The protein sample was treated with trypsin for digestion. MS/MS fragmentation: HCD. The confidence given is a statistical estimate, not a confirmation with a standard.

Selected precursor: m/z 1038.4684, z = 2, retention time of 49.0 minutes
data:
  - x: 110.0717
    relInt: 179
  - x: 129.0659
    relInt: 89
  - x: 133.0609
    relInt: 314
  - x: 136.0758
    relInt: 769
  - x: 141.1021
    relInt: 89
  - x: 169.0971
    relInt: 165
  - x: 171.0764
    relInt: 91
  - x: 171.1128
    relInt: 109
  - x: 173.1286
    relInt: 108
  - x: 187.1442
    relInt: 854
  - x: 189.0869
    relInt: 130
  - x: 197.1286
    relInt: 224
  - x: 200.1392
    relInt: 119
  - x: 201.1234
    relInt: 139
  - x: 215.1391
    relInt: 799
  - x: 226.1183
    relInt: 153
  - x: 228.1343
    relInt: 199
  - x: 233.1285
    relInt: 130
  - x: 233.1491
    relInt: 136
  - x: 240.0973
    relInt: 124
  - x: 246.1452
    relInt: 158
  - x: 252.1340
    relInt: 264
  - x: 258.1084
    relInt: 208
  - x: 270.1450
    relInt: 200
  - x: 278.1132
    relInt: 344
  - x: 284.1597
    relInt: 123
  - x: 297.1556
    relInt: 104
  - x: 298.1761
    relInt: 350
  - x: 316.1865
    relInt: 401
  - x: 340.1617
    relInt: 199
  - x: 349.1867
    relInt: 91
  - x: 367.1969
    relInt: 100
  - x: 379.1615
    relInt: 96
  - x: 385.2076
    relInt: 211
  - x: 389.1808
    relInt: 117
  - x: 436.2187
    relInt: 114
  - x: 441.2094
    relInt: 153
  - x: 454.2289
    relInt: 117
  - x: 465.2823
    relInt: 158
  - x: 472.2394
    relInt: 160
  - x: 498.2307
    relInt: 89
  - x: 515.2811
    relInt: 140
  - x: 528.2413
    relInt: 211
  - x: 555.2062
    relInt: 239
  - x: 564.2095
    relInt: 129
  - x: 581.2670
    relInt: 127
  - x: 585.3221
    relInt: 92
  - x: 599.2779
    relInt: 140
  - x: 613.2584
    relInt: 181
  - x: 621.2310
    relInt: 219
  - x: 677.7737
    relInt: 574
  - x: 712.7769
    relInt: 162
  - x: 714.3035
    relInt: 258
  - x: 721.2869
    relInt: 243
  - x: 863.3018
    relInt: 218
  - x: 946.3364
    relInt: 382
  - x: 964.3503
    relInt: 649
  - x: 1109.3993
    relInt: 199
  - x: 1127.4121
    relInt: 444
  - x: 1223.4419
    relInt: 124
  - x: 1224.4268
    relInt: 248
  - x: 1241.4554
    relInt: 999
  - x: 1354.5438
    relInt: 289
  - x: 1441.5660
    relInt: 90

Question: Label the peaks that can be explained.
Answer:
m/z 1241.4554: b11
m/z 215.1391: y2-18
m/z 136.0758: immonium Y
m/z 964.3503: b9
m/z 1127.4121: b10
m/z 316.1865: y3-18
m/z 946.3364: b9-18
m/z 278.1132: int(YN)
m/z 1354.5438: b12
m/z 714.3035: b7
m/z 1224.4268: b11-17
m/z 863.3018: b8
m/z 528.2413: b5
m/z 1109.3993: b10-18
m/z 340.1617: int(PQN)
m/z 228.1343: int(NL)
m/z 613.2584: int(PQNSAD)
m/z 226.1183: int(PQ)
m/z 441.2094: b4
m/z 599.2779: b6
m/z 201.1234: int(LS)
m/z 233.1491: y2
m/z 189.0869: int(ST)
m/z 581.2670: b6-18
m/z 1223.4419: b11-18
m/z 200.1392: int(NL-28)
m/z 171.1128: a2
m/z 173.1286: int(LS-28)
m/z 379.1615: int(TYN)
m/z 171.0764: int(ST-18)
m/z 1441.5660: b13
m/z 498.2307: int(PQNSA)

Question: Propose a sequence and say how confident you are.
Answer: TPQNSADC(mmts)TYNLSSTLTLT
Probability: 0.95
Alternative assignments: none found

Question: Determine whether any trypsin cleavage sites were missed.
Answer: No, none.

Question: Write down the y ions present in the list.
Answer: y2.

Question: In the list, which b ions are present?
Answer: b4, b5, b6, b7, b8, b9, b10, b11, b12 and b13.

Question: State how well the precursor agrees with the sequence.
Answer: Error +1.7 ppm vs. calculated m/z 1038.4666.